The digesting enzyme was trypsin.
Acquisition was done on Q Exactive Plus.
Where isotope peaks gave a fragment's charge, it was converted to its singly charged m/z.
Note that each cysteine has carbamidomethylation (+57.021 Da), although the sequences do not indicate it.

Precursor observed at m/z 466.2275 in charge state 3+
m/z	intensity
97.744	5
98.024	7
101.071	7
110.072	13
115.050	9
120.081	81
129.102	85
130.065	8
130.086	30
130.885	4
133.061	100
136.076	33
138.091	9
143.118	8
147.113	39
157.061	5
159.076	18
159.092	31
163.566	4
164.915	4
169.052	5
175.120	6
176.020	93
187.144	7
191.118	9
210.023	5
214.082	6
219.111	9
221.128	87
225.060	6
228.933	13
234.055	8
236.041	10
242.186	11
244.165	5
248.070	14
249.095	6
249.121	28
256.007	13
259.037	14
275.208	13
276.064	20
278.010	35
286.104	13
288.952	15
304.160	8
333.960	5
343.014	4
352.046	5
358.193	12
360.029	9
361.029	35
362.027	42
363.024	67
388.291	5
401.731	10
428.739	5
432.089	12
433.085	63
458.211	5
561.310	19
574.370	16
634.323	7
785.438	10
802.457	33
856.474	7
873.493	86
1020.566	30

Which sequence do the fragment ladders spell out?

The precursor at m/z 466.2275 with charge 3+ has a neutral mass of 1395.661 Da.

From the C-terminus, the y series, with water plus one proton (19.018) as its origin:
y1 147.113: +128.095 = K
y2 275.208: +128.095 = K
y3 388.291: +113.083 = L/I
y4 574.370: +186.079 = W
y6 802.457: +228.087 = possibly M + P, or N + N (order not shown)
y7 873.493: +71.036 = A
y8 1020.566: +147.073 = F
Last y ion to MH+: 376.10 = a stretch of undetermined residues

These singly charged ions give only part of the sequence: {376.10}FA{228.087}WLKK. I and L are not distinguished.

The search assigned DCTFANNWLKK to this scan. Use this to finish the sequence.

Gap 376.10 -> DC[+57.0215]T (376.105)
Gap 228.087 -> NN (228.086)
Calculated mass 1395.661 Da; observed 1395.661 Da.

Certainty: firm
Fragment assignments: 120.081 F immonium, 129.102 y1-H2O, 130.086 y1-NH3, 147.113 y1, 159.092 W immonium, 248.070 a2, 275.208 y2, 276.064 b2, 388.291 y3, 401.731 y6++, 428.739 y7-NH3++, 561.310 y9++, 574.370 y4, 802.457 y6, 856.474 y7-NH3, 873.493 y7, 1020.566 y8